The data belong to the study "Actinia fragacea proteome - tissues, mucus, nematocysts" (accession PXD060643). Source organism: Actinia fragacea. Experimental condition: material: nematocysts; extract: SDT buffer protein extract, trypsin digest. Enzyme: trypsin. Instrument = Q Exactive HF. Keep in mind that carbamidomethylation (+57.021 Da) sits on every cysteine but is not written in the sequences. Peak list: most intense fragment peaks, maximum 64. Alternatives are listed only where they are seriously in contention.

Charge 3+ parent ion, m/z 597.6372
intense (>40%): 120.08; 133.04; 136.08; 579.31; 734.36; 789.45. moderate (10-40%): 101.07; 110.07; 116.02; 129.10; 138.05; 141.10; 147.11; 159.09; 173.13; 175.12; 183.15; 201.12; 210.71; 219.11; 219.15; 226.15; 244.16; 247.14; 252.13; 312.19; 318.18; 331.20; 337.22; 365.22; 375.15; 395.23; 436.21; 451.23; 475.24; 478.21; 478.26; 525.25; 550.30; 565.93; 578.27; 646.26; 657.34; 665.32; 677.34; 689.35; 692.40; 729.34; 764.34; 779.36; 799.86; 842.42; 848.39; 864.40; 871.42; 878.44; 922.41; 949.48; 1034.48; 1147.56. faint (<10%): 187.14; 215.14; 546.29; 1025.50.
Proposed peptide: VFACPPGICPITFSPK
Est. probability: 0.99
Alternative assignments: none
Modifications: only the fixed ones; Precursor mass error: +0.1 ppm; Intensity explained: 52%; From protein: Alanine--glyoxylate aminotransferase (LOC116300507, A0A6P8I9I0)
Marked peaks: 147.11 -> y1, 244.16 -> y2, 331.20 -> y3, 478.26 -> y4, 579.31 -> y5, 692.40 -> y6, 789.45 -> y7, 395.23 -> y7++, 949.48 -> y8, 475.24 -> y8++, 657.34 -> y12++, 247.14 -> b2, 318.18 -> b3, 478.21 -> b4, 729.34 -> b7, 842.42 -> b8, 129.10 -> y1-H2O, 226.15 -> y2-H2O, 219.15 -> a2, 252.13 -> int(PPG), 312.19 -> int(PIT), 365.22 -> int(PPGI), 525.25 -> int(PPGIC), 546.29 -> int(PITFS), 120.08 -> immonium F, 133.04 -> immonium C(cam)